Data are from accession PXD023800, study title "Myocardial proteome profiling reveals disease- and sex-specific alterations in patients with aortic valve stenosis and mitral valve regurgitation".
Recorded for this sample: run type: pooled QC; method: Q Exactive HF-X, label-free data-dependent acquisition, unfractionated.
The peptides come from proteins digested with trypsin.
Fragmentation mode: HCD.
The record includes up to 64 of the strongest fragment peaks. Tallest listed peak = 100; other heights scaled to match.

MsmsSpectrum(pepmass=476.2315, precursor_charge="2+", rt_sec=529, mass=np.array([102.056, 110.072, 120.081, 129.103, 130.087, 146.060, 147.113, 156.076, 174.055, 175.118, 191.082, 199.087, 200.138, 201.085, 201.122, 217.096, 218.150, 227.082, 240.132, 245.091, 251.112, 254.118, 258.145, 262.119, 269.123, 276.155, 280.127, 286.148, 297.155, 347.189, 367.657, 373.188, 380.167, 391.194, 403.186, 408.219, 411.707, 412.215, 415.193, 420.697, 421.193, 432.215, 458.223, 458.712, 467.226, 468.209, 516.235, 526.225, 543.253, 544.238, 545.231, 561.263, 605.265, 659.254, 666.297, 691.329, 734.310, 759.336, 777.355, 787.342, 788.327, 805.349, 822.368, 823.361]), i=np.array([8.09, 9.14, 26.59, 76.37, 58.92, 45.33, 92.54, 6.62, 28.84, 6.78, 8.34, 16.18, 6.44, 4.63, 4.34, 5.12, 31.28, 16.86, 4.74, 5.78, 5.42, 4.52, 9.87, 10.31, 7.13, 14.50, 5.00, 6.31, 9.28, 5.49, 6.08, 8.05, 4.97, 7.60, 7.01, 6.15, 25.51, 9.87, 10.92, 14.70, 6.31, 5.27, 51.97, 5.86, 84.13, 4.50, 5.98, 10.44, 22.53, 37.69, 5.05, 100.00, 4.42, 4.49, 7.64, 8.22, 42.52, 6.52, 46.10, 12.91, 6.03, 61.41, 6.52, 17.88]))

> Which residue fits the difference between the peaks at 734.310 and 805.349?
The residue mass of alanine (A) is 71.037, which matches the gap of 71.039.

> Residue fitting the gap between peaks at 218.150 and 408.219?
The spacing of 190.069 matches tryptophan (W) with oxidation to kynurenine, whose residue mass is 190.074.

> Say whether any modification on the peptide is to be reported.
Yes. Present: oxidation to kynurenine on W5.

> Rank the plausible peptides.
{"EREEW(kyn)AK": 0.90}

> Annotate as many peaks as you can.
a1+ 102.056 | y1-H2O+ 129.103 | y1-NH3+ 130.087 | y1+ 147.113 | y2-H2O+ 200.138 | y2-NH3+ 201.122 | y2+ 218.150 | W(kyn)A internal 262.119 | b2-NH3+ 269.123 | b2+ 286.148 | b5++ 367.657 | y3-NH3+ 391.194 | y3+ 408.219 | y6++ 411.707 | b3+ 415.193 | prec-H2O++ 467.226 | b4-H2O+ 526.225 | b4+ 544.238 | REEW(kyn) internal 605.265 | y5+ 666.297 | b5+ 734.310 | a6+ 777.355 | b6-H2O+ 787.342 | b6-NH3+ 788.327 | b6+ 805.349

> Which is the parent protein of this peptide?
Cytochrome b-c1 complex subunit 7 (UQCRB, P14927), residues 104 to 110.

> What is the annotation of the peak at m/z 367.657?
m/z 367.657 is labelled b5++, which refers to the first 5 residues (EREEW), charge 2+.

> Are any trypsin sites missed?
The missed-cleavage count is 1, with no cut after R2.

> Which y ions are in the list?
y1, y2, y3, y5 and y6.